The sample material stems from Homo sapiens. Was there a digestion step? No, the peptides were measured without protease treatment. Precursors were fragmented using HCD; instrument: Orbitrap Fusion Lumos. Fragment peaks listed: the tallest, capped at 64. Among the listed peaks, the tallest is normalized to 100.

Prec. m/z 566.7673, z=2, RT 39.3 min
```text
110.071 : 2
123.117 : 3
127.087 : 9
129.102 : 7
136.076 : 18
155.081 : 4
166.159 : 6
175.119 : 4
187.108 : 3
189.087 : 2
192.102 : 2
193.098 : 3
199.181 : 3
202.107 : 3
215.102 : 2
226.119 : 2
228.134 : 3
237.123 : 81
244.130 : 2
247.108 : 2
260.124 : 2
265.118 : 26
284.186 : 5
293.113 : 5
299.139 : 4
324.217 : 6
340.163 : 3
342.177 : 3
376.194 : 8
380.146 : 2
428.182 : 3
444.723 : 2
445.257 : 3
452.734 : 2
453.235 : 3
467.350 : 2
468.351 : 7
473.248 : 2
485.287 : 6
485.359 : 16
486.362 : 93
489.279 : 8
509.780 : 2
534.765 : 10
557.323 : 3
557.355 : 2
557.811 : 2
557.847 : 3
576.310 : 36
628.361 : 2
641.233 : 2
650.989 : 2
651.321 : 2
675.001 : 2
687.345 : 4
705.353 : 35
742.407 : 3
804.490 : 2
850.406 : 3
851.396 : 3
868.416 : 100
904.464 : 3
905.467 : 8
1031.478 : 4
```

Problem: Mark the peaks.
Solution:
mz,ion
175.119,y1 +R
376.194,y3 +SN
489.279,y4 +I
576.310,y5 +S
705.353,y6 +E
868.416,y7 +Y
1031.478,y8 +Y
265.118,b2 +TY
428.182,b3 +Y
687.345,y6-H2O
850.406,y7-H2O
851.396,y7-NH3
247.108,b2-H2O
237.123,a2
293.113,internal-YE
380.146,internal-YES
136.076,imm(Y)

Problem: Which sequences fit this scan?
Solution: TYYESISNR - almost certain, 99%

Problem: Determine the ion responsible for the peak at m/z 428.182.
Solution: m/z 428.182 is identified as b3, representing the first 3 residues (TYY), charge 1+.

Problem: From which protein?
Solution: Ceramide synthase 4 (CERS4, Q9HA82), residues 288 to 296.

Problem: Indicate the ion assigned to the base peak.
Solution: The peak at m/z 868.416 is y7: the last 7 residues (YESISNR), charge 1+.